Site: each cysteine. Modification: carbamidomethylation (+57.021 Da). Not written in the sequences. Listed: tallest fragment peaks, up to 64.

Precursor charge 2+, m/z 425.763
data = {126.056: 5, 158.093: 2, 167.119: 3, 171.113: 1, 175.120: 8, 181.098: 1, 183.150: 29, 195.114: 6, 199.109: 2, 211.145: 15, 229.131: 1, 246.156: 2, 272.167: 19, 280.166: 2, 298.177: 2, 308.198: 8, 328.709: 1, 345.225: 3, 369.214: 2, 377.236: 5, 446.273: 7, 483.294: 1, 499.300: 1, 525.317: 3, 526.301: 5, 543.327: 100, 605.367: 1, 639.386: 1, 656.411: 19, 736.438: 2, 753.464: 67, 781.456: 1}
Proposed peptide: PPLPTVAR (very high)
Modifications: none
Elemental formula: C39H67N11O10
Calculated mass: 849.5072 Da
Cleavages seen: 7 of 7
Observed mass: 849.511 Da
Order taken from the database: none
Interpreted peaks: {"158.093": "y1-NH3", "167.119": "a2", "171.113": "internal VA", "175.120": "y1", "181.098": "internal PT-H2O", "183.150": "internal PL-CO", "195.114": "b2", "199.109": "internal PT", "211.145": "internal PL", "229.131": "y2-NH3", "246.156": "y2", "272.167": "y5++", "280.166": "internal PTV-H2O", "298.177": "internal PTV", "308.198": "b3", "328.709": "y6++", "345.225": "y3", "369.214": "internal PTVA", "377.236": "y7++", "446.273": "y4", "525.317": "y5-H2O", "526.301": "y5-NH3", "543.327": "y5", "605.367": "b6", "639.386": "y6-NH3", "656.411": "y6", "736.438": "y7-NH3", "753.464": "y7"}

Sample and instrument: The sample was prepared from Homo sapiens. The fragments were produced by HCD.